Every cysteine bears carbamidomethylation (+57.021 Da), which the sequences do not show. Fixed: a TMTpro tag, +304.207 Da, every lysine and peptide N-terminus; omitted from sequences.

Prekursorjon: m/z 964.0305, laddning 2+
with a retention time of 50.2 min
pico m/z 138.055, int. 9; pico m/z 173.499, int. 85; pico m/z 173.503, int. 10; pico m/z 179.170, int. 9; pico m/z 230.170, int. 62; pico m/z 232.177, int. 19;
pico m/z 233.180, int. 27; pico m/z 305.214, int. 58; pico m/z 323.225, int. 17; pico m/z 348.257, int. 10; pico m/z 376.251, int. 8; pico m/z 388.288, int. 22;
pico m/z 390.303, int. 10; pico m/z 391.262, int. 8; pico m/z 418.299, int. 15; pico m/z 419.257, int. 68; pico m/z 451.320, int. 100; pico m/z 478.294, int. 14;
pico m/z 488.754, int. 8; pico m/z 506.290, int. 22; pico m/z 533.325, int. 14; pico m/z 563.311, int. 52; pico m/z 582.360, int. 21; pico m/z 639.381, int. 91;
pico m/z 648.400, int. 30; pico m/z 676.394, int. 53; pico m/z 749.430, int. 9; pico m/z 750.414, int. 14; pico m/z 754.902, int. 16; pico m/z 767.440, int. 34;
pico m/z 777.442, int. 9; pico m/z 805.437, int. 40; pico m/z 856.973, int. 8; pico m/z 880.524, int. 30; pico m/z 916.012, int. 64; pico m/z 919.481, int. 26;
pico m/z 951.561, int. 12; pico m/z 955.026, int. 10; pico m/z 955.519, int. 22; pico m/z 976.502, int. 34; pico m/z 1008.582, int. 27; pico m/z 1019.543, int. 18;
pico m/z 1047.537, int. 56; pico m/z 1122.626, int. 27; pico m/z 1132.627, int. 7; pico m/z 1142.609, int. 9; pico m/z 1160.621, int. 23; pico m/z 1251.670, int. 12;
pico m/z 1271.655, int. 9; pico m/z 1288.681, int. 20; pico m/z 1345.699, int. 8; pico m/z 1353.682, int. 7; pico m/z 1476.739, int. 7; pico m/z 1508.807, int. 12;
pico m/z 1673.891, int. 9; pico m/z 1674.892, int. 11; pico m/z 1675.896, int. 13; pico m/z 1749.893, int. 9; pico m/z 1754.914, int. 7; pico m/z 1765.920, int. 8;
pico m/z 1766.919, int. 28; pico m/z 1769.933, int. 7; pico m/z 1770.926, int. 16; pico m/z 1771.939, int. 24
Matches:
* NSGIENGALQGMK, 99%
Molecular formula: C69[13C]14H141N19[15N]4O26S
Theoretical neutral mass: 1926.0490 Da
Mass error: -1.3 ppm
Intensity explained: 65%
Bond coverage: 12 of 12
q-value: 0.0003
Measured neutral mass: 1926.046 Da
Matched peaks:
y1 +K	451.320
y2 +M	582.360
y3 +G	639.381
y4 +Q	767.440
y5 +L	880.524
y6 +A	951.561
y7 +G	1008.582
y8 +N	1122.626
y9 +E	1251.670
y12 +SGI	1508.807
y12++	754.902
b1 +N	419.257
b2 +S	506.290
b3 +G	563.311
b4 +I	676.394
b5 +E	805.437
b6 +N	919.481
b7 +G	976.502
b8 +A	1047.537
b9 +L	1160.621
b10 +Q	1288.681
b11 +G	1345.699
b12 +M	1476.739
y4-H2O	749.430
y4-NH3	750.414
b9-H2O	1142.609
b10-NH3	1271.655
a1	391.262
a2	478.294
a4	648.400
a5	777.442
a8	1019.543
a9	1132.627
parent-H2O++	955.026
parent-NH3++	955.519
tag ion	305.214

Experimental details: The sample under study is from Rattus norvegicus. Recorded for this sample: material: whole brain. The peptides come from proteins digested with trypsin. Spectra from Orbitrap Fusion, fragmentation method HCD.